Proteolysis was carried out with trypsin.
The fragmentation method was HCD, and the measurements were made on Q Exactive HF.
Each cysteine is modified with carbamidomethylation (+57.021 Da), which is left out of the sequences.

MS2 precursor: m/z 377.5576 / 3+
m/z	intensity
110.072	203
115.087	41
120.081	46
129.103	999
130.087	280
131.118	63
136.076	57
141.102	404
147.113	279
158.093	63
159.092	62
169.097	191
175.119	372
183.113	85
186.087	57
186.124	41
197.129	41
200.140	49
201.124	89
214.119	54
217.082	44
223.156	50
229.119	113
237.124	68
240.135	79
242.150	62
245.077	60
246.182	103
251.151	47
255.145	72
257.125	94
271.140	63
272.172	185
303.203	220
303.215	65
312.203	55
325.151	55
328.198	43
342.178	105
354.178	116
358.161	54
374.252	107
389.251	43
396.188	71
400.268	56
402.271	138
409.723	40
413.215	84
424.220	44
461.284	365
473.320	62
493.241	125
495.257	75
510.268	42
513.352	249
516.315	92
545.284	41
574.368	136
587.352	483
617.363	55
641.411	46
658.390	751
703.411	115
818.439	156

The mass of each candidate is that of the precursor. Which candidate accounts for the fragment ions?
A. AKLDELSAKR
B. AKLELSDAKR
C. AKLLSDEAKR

A

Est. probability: 98%
Assigned peaks: 158.093 y1-NH3, 175.119 y1, 183.113 b2-NH3, 200.140 b2, 303.215 y2, 374.252 y3, 409.723 y7 2+, 461.284 y4, 574.368 y5, 703.411 y6, 818.439 y7